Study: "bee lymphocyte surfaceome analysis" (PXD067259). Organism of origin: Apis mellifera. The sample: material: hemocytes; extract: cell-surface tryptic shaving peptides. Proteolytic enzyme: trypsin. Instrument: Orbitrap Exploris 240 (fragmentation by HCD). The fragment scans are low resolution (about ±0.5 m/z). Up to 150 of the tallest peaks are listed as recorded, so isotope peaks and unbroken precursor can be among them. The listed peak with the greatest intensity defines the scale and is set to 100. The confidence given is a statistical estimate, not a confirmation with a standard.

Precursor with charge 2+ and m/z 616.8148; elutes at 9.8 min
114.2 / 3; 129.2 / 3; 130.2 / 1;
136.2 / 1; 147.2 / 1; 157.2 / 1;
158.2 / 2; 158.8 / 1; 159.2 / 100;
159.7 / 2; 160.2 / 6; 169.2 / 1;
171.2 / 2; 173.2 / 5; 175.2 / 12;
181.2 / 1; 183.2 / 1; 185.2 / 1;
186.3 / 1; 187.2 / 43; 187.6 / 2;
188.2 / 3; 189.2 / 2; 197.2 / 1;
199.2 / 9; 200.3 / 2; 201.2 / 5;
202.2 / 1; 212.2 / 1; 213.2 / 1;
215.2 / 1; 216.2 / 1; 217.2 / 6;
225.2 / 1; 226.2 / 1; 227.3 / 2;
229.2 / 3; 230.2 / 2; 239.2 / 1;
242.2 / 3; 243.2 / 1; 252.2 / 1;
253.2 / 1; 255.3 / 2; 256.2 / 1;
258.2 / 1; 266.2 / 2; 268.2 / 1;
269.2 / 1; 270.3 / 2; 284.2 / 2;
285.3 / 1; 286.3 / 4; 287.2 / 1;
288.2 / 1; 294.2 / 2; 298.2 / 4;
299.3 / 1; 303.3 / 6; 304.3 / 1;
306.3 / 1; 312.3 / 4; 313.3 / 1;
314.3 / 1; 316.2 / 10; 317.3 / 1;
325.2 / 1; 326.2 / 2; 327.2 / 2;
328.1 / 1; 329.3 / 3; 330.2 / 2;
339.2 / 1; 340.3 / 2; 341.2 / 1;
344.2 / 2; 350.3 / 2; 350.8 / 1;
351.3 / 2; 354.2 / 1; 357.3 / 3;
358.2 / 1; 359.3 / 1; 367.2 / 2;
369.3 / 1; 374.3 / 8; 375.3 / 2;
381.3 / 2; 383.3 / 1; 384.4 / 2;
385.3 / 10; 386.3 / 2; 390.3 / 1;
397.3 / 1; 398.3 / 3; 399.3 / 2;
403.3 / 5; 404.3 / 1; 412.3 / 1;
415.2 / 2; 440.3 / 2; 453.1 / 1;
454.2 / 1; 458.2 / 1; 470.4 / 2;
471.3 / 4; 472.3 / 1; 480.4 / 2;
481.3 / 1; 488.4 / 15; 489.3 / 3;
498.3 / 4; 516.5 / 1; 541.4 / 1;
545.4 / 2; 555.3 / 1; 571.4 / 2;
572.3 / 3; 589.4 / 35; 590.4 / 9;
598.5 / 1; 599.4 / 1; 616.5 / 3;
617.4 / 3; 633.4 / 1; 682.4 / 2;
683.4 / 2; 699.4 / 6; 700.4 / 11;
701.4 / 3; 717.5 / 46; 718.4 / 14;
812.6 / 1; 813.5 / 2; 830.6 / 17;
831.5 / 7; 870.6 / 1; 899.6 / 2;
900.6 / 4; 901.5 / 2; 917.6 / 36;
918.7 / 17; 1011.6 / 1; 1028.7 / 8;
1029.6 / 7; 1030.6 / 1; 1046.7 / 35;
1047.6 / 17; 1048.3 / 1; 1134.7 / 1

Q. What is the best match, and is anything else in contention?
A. {"SVESLQTNAQR": "99%"}

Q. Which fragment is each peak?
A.
m/z 159.2: a2
m/z 175.2: y1
m/z 187.2: b2
m/z 298.2: b3-H2O
m/z 303.3: y2
m/z 316.2: b3
m/z 357.3: y3-NH3
m/z 374.3: y3
m/z 375.3: y3 M+1
m/z 385.3: b4-H2O
m/z 386.3: b4-H2O M+1
m/z 403.3: b4
m/z 404.3: b4 M+1
m/z 470.4: y4-H2O
m/z 471.3: y4-NH3
m/z 472.3: y4-NH3 M+1
m/z 488.4: y4
m/z 489.3: y4 M+1
m/z 571.4: y5-H2O
m/z 572.3: y5-NH3
m/z 589.4: y5
m/z 590.4: y5 M+1
m/z 699.4: y6-H2O
m/z 700.4: y6-NH3
m/z 701.4: y6-NH3 M+1
m/z 717.5: y6
m/z 718.4: y6 M+1
m/z 830.6: y7
m/z 899.6: y8-H2O
m/z 900.6: y8-NH3
m/z 901.5: y8-NH3 M+1
m/z 917.6: y8
m/z 918.7: y8 M+1
m/z 1028.7: y9-H2O
m/z 1046.7: y9
m/z 1047.6: y9 M+1

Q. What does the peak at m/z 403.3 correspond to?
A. The peak at m/z 403.3 is assigned to b4, which represents the first 4 residues (SVES), charge 1+.

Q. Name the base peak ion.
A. For m/z 159.2, the assignment is a2: the first 2 residues (SV), charge 1+, minus CO.